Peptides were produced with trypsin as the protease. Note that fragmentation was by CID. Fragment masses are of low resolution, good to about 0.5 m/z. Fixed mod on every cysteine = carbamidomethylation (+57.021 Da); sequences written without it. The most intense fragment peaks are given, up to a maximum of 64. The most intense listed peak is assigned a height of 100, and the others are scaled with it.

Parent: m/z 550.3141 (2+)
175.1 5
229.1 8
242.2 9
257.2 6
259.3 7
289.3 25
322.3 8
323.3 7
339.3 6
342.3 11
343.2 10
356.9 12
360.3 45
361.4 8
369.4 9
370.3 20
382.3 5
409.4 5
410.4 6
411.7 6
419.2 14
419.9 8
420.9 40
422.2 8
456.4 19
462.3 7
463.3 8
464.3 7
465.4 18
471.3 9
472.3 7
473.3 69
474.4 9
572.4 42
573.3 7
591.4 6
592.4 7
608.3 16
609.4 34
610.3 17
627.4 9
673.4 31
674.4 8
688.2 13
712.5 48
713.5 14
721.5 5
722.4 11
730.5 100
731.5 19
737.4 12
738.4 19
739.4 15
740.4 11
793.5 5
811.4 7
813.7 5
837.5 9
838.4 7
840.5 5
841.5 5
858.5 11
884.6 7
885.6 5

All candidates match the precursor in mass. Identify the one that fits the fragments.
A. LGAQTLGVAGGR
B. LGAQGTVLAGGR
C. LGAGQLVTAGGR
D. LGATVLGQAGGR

Candidate B, LGAQGTVLAGGR. Matches among the b and y ions: 11 for A, 14 for B, 9 for C and 9 for D.

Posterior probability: 99%
Peak identities: 175.1 is y1+ | 289.3 is y3+ | 360.3 is y4+ | 473.3 is y5+ | 572.4 is y6+ | 673.4 is y7+ | 730.5 is y8+ | 858.5 is y9+ | 465.4 is y10++ | 242.2 is b3+ | 370.3 is b4+ | 627.4 is b7+ | 811.4 is b9+ | 356.9 is y8-H2O++ | 841.5 is y9-NH3+ | 420.9 is y9-H2O++ | 409.4 is b5-H2O+ | 410.4 is b5-NH3+ | 609.4 is b7-H2O+ | 722.4 is b8-H2O+ | 793.5 is b9-H2O+ | 342.3 is a4+ or y4-H2O+ | 456.4 is y5-NH3+ or y10-H2O++ | 712.5 is a8+ or y8-H2O+ | 361.4 is y4+ 13C | 474.4 is y5+ 13C | 573.3 is y6+ 13C | 674.4 is y7+ 13C | 731.5 is y8+ 13C